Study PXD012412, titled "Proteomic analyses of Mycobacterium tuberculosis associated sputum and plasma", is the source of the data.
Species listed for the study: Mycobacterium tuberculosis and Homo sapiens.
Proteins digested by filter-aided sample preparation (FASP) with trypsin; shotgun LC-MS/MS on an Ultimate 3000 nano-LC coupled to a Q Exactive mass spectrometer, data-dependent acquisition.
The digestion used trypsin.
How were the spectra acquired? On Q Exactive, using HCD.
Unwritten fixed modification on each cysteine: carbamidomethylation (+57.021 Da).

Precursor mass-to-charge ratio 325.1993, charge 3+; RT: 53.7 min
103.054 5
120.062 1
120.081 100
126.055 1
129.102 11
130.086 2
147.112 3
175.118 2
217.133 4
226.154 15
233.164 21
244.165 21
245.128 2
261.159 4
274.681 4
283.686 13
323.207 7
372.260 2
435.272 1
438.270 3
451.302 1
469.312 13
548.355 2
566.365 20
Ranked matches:
  FLFPPKPK: 0.90
  FIFPPKPK: 0.10
These differ only by I and L, which have the same mass.
Mods: none | Molecular formula: C51H76N10O9 | Monoisotopic mass: 972.5797 Da | Precursor error: -3.7 ppm | Share of listed intensity explained: 93% | Backbone bonds with an ion: 6 of 7 | Neutral mass: 972.576 Da | Peptide ends: one end was not made by the enzyme | Order taken from the database: F1-L2
Assigned peaks, assuming the first: {"immonium F": 120.081, "y_1-18": 129.102, "y_1-17": 130.086, "y_1": 147.112, "internal FP-28": 217.133, "y_2-18": 226.154, "a_2": 233.164, "y_2": 244.165, "internal FP": 245.128, "b_2": 261.159, "y_5^2+": 283.686, "internal PPK": 323.207, "y_3": 372.260, "y_4-18": 451.302, "y_4": 469.312, "y_5": 566.365}